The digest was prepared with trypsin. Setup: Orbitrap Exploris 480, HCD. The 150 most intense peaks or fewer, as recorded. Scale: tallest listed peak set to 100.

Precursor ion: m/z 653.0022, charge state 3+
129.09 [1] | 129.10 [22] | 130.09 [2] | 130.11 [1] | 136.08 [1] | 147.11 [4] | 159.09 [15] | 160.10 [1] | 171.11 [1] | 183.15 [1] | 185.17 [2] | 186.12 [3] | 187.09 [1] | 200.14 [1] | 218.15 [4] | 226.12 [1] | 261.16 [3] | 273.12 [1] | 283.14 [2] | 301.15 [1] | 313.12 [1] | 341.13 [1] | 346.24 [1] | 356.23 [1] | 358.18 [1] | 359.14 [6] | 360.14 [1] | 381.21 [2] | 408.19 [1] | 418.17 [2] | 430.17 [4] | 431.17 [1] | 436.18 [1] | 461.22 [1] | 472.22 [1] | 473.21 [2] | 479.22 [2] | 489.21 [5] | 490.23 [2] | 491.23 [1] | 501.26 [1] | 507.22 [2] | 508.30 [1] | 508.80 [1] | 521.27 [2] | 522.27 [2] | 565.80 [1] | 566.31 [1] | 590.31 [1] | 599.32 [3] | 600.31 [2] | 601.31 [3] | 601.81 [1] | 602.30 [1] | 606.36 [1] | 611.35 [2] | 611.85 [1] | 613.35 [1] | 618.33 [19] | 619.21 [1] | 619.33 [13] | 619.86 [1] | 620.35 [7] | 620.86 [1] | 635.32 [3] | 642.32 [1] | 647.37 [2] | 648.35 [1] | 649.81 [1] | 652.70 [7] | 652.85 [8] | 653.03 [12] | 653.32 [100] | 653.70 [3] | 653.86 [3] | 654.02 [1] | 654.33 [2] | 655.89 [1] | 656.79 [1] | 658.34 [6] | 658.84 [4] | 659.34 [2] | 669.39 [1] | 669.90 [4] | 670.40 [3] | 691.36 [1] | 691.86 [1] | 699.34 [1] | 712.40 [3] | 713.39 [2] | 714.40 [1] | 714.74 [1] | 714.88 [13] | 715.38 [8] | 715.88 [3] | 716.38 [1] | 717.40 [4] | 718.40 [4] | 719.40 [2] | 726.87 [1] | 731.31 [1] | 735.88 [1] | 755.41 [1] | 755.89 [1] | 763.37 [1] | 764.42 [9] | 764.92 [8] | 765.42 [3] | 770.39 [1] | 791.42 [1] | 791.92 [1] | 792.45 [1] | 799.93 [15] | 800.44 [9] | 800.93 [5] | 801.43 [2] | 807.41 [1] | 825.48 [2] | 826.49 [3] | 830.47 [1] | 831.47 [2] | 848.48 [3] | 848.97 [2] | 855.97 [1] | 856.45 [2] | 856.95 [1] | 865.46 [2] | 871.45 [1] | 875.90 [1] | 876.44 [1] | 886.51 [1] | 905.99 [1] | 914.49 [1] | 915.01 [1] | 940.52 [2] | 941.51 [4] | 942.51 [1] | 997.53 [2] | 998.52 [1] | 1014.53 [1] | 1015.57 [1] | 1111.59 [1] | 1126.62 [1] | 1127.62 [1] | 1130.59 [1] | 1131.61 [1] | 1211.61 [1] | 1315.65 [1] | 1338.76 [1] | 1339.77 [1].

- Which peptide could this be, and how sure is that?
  {"DGWAVLNAEDRPSAEKAK": 0.99}

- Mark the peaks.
  y1-18: 129.10
y1-17: 130.09
y1-18+i: 130.11
y1: 147.11
immonium W: 159.09
immonium W+i: 160.10
y2-18: 200.14
y2: 218.15
b3-18: 341.13
y3: 346.24
b3: 359.14
b3+i: 360.14
b4: 430.17
b4+i: 431.17
int. AEDR: 472.22
y10^2: 565.80
y11^2: 601.31
y11^2+i: 601.81
y11^2+2i: 602.30
b6: 642.32
y12-17^2: 649.81
y12^2: 658.34
y12^2+i: 658.84
y12^2+2i: 659.34
y7-18: 712.40
y13^2: 714.88
y13^2+i: 715.38
y13^2+2i: 715.88
y13^2+3i: 716.38
y14-18^2: 755.41
y14-17^2: 755.89
y14^2: 764.42
y14^2+i: 764.92
y14^2+2i: 765.42
y15-17^2: 791.42
y15-17^2+i: 791.92
y15^2: 799.93
y15^2+i: 800.44
y15^2+2i: 800.93
y15^2+3i: 801.43
y8: 886.51
y10: 1130.59
y12: 1315.65
Further peaks fit a co-eluting peptide: KVQQDIIDGKIVPPYNK, charge 3, m/z 652.37; its peaks: y2 261.16, b3 356.23, y5 618.33, y6 717.40, b8 940.52